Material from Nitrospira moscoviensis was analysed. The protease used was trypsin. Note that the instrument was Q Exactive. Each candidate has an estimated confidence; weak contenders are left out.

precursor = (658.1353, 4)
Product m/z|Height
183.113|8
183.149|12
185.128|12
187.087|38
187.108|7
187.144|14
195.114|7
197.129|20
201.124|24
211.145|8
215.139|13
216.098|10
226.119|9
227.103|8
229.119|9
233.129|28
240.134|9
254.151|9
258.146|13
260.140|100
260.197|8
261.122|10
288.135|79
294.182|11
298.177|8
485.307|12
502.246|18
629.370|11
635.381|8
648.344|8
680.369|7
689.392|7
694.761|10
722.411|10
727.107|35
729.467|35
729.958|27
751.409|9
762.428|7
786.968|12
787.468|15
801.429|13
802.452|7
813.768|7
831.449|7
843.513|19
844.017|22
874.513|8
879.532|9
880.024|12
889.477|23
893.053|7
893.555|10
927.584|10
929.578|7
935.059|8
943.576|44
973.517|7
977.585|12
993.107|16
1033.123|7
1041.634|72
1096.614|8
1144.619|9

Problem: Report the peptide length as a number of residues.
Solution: Its length is 22 residues.

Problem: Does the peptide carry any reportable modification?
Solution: None.

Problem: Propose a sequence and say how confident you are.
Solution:
1) TWYPPVTVIDFKVRPGRPFLIK 99%

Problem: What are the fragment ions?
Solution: y2 +IK = 260.197; y3++ +L = 187.144; y8 = 927.584; y12++ = 729.467; y13++ +D = 786.968; y14++ +I = 843.513; y15++ +V = 893.053; y16++ +T = 943.576; y17++ +V = 993.107; y18++ +P = 1041.634; y18+++ = 694.761; y19+++ +P = 727.107; b2 +TW = 288.135; y16-NH3++ = 935.059; y18-NH3++ = 1033.123; a2 = 260.140; internal VT-H2O = 183.113; internal PP = 195.114; internal PV = 197.129; internal VT = 201.124; internal ID = 229.119; internal YP-CO = 233.129; internal YP = 261.122; internal PPV = 294.182; internal PVT = 298.177; y13++ isotope = 787.468; y14++ isotope = 844.017; y15++ isotope = 893.555

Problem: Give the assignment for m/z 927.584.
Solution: The ion y8 accounts for m/z 927.584: the last 8 residues (PGRPFLIK), charge 1+.

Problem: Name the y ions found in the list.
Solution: y2, y3, y8, y12, y13, y14, y15, y16, y17, y18 and y19.

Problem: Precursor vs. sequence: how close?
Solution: The calculated m/z equals 658.1309; accordingly, the error equals +6.7 ppm.

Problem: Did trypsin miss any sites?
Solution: After K12; 1 in total.